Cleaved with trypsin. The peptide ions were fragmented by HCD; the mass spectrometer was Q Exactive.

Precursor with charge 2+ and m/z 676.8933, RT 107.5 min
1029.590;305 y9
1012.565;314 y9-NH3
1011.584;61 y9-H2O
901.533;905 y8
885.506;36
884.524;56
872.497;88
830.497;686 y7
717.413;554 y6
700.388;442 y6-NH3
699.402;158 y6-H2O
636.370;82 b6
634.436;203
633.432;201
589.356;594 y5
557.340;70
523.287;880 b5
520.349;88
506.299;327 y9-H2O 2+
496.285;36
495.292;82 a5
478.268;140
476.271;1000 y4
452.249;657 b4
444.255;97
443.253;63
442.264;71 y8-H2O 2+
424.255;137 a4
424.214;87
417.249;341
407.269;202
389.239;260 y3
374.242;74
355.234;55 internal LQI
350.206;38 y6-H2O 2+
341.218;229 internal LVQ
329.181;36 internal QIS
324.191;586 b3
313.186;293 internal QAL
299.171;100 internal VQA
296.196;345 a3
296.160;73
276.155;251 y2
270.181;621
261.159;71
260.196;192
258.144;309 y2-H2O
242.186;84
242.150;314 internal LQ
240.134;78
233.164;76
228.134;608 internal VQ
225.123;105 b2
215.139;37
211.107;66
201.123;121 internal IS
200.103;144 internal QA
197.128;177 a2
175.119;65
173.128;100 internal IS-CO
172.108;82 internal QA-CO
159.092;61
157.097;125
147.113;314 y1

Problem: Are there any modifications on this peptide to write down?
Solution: Yes, it bears cyclisation to pyroglutamate on the N-terminus.

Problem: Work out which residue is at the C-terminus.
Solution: Lysine, i.e. K.

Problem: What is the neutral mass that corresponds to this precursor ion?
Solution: That works out to 1351.772 Da: (m/z − 1.00728) × 2.

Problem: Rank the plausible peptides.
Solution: [Gln->pyro-Glu]-QLVQALQISLEK 99%

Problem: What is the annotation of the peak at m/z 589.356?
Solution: The annotation at m/z 589.356 is y5, which stands for the last 5 residues (ISLEK), charge 1+.

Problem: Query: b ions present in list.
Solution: b2, b3, b4, b5 and b6.

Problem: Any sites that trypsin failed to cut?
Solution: No, none.

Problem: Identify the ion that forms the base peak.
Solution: Peak at m/z 476.271, assigned y4: the last 4 residues (SLEK), charge 1+.